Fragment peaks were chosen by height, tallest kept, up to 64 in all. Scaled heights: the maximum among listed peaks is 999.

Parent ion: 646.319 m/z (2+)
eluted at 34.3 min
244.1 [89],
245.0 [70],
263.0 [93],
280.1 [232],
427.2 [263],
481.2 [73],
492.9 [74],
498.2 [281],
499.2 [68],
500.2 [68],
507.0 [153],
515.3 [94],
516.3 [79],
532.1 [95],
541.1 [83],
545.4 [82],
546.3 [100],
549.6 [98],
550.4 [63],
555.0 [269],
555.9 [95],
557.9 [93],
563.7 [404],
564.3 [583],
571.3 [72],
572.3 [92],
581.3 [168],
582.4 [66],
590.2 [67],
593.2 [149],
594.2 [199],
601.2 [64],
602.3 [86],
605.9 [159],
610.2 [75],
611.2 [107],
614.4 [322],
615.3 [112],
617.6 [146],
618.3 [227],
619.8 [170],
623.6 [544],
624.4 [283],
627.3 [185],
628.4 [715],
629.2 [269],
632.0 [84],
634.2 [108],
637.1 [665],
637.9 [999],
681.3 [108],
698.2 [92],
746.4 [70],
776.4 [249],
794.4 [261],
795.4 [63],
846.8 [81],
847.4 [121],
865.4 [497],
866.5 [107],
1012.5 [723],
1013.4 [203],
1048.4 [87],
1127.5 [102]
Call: IIHETSLAM[Oxidation]NF, very high, 99%
PTMs: oxidation on M9
Molecular formula: C57H90N14O18S
Calculated monoisotopic mass: 1290.6278 Da
Share of listed intensity explained: 38%
Bond coverage: 6 of 10
Precursor neutral mass: 1290.623 Da
Cleavage: one end was not made by the enzyme
Peak identities: 1012.5 = b9+, 637.1 = precursor-H2O++, 865.4 = b8+, 563.7 = b10++, 498.2 = y4+, 427.2 = y3+, 794.4 = b7+, 776.4 = b7-H2O+, 280.1 = y2+, 1013.4 = b9+ 13C, 594.2 = b5+ or y5-NH3+, 847.4 = b8-H2O+, 681.3 = b6+, 866.5 = b8+ 13C, 611.2 = y5+, 698.2 = y6+, 1048.4 = y9-NH3+, 481.2 = y4-NH3+, 499.2 = y4+ 13C, 795.4 = b7+ 13C

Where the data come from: Instrument: Orbitrap Fusion ETD (fragmentation by CID). Low-resolution MS/MS; allow 0.5 m/z on fragment masses. Sample: chemically synthesised peptides.